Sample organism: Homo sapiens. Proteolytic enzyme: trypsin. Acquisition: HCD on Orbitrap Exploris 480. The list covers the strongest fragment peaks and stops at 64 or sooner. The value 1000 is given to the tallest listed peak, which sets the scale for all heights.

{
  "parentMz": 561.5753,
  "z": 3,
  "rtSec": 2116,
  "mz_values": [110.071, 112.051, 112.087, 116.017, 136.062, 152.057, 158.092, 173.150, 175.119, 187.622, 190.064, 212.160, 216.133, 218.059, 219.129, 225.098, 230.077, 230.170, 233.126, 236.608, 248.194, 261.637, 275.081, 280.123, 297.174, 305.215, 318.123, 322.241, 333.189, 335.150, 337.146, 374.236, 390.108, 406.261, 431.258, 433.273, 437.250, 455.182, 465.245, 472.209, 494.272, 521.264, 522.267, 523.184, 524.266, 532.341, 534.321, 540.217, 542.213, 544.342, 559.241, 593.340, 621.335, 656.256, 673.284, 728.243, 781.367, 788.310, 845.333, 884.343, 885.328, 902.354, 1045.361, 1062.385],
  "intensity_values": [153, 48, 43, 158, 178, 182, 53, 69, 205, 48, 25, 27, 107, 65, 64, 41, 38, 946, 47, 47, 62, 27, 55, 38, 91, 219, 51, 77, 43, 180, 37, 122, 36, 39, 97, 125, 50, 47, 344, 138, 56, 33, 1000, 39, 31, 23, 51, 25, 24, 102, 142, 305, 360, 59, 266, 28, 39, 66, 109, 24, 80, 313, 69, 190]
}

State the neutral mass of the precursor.
With 1.00728 as the proton mass, (m/z − 1.00728) × 3 = 1681.704 Da.

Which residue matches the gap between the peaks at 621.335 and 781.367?
The distance between the peaks is 160.032, which fits the residue mass of cysteine (C) with carbamidomethylation, 160.031.

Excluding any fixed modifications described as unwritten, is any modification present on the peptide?
Yes. Modification entry: a TMTpro tag on the N-terminus, carbamidomethylation on C1, carbamidomethylation on C4 and carbamidomethylation on C11.

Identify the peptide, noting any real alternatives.
[+304.2071]-C[+57.0215]GVC[+57.0215]GGDNSHC[+57.0215]R
ID confidence: 99%

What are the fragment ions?
110.07 immonium H
112.09 immonium R-NH3
158.09 y(1)-NH3
175.12 y(1)
190.06 C[+57.0215]G-CO internal
218.06 C[+57.0215]G internal
225.10 SH internal
230.08 DN internal
236.61 y(3)²⁺
275.08 C[+57.0215]GG internal
280.12 y(4)²⁺
305.22 cleaved tag
318.12 y(2)-NH3
335.15 y(2)
337.15 y(5)²⁺
390.11 C[+57.0215]GGD internal
437.25 a(1)
455.18 y(3)-NH3
465.25 b(1)
472.21 y(3)
494.27 a(2)
522.27 b(2)
523.18 y(9)-NH3²⁺
542.21 y(4)-NH3
559.24 y(4)
593.34 a(3)
621.34 b(3)
656.26 y(5)-NH3
673.28 y(5)
781.37 b(4)
788.31 y(6)
845.33 y(7)
884.34 y(8)-H2O
885.33 y(8)-NH3
902.35 y(8)
1045.36 y(9)-NH3
1062.39 y(9)

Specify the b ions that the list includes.
b1, b2, b3 and b4.

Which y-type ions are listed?
y1, y2, y3, y4, y5, y6, y7, y8 and y9.

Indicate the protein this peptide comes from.
A disintegrin and metalloproteinase with thrombospondin motifs 14 (ADAMTS14, Q8WXS8), residues 703 to 714 (other genes whose proteins hold it: 1).